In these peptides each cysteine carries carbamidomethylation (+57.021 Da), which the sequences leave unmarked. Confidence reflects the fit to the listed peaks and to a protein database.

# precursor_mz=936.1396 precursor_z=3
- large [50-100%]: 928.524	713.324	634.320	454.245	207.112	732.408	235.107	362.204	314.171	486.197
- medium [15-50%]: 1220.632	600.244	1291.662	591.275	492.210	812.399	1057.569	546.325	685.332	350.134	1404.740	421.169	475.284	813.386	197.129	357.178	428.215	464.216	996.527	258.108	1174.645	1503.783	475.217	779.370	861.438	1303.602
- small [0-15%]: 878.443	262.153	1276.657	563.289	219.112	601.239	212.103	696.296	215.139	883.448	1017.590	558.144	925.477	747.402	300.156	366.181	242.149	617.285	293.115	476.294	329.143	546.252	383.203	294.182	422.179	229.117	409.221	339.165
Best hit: AYADAVPSWDNIVIAYEPVWAIGTGK
Posterior probability: 99%
Mods: none; Elemental formula: C132H192N30O38; Mass error: -1.6 ppm; Bond coverage: 14 of 25; Neutral mass: 2805.397 Da
Peak identities: {"internal VP": 197.129, "a2": 207.112, "b2": 235.107, "internal AIG": 242.149, "internal ADA": 258.108, "internal YE": 293.115, "internal YAD": 350.134, "internal ADAV": 357.178, "y4": 362.204, "b4": 421.169, "internal PVWA": 454.245, "a5": 464.216, "y5": 475.284, "internal PSWD": 486.197, "b5": 492.210, "y6": 546.325, "b6": 591.275, "internal PSWDN": 600.244, "internal PSWDNI": 713.324, "y7": 732.408, "y9": 928.524, "y10": 1057.569, "y11": 1220.632, "y12": 1291.662, "b12": 1303.602, "y13": 1404.740}
Likely interfering peptide: FAFADFSLLNLPDQFK (2+), giving b2 219.112, y2 294.182, b3 366.181, y5 634.320, y6 747.402, y10 1174.645

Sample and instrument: The sample derives from Glycine max. Experimental condition: material: leaf; setting: growth chamber, vermiculite; time: 28 days after planting. The protease here was trypsin. The data come from Q Exactive HF.